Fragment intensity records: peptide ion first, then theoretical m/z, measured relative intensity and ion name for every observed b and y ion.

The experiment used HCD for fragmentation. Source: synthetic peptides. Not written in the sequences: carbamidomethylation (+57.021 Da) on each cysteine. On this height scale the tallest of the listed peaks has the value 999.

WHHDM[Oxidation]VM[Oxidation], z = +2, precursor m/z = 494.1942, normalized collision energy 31
<pre>
166.053/999 [y1]
265.122/230 [y2]
288.619/70 [b4++]
324.146/360 [b2]
362.137/360 [b5++]
411.671/70 [b6++]
461.204/140 [b3]
576.231/160 [b4]
664.243/80 [y5]
723.267/270 [b5]
801.302/100 [y6]
822.335/130 [b6]
</pre>

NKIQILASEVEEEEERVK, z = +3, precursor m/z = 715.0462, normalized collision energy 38
<pre>
147.113/320 [y1]
246.181/100 [y2]
356.229/300 [b3]
402.282/240 [y3]
484.288/210 [b4]
524.251/70 [y8++]
531.325/330 [y4]
573.786/80 [y9++]
597.372/400 [b5]
638.307/80 [y10++]
660.367/440 [y5]
710.456/200 [b6]
773.883/80 [y13++]
781.493/70 [b7]
789.410/490 [y6]
868.525/70 [b8]
918.453/689 [y7]
997.568/120 [b9]
1047.495/999 [y8]
1146.564/440 [y9]
1275.606/130 [y10]
1362.638/350 [y11]
1433.675/320 [y12]
1546.760/190 [y13]
</pre>

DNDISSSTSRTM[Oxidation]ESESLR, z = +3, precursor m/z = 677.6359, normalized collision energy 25
<pre>
175.119/10 [y1]
230.077/80 [b2]
345.104/320 [b3]
458.188/50 [b4]
545.220/20 [b5]
562.772/20 [y9++]
606.288/30 [y10++]
656.812/50 [y11++]
700.328/100 [y12++]
743.844/220 [y13++]
787.360/999 [y14++]
843.902/170 [y15++]
901.415/160 [y16++]
</pre>

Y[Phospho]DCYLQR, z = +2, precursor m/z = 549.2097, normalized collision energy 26
<pre>
175.119/589 [y1]
303.178/959 [y2]
359.064/270 [b2]
370.181/350 [y5++]
416.262/999 [y3]
427.695/40 [y6++]
519.095/739 [b3]
579.325/899 [y4]
682.158/100 [b4]
739.356/899 [y5]
795.242/110 [b5]
854.383/270 [y6]
923.300/30 [b6]
</pre>

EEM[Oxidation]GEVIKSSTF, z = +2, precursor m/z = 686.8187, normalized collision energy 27
<pre>
166.086/609 [y1]
259.092/183 [b2]
267.134/536 [y2]
354.166/24 [y3]
406.128/183 [b3]
441.198/49 [y4]
463.149/49 [b4]
557.776/219 [y10++]
569.293/999 [y5]
592.192/122 [b5]
604.279/12 [b11++]
622.297/24 [y11++]
682.377/707 [y6]
691.260/122 [b6]
781.445/573 [y7]
804.344/73 [b7]
910.488/110 [y8]
967.509/390 [y9]
1019.471/24 [b9]
1106.503/49 [b10]
1114.545/110 [y10]
1207.551/24 [b11]
</pre>

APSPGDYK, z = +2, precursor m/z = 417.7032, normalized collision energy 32
<pre>
147.113/190 [y1]
169.097/310 [b2]
256.129/110 [b3]
290.142/210 [y5++]
310.176/749 [y2]
333.658/10 [y6++]
382.185/280 [y7++]
425.203/80 [y3]
482.225/120 [y4]
525.230/40 [b6]
579.277/999 [y5]
666.309/639 [y6]
763.362/90 [y7]
</pre>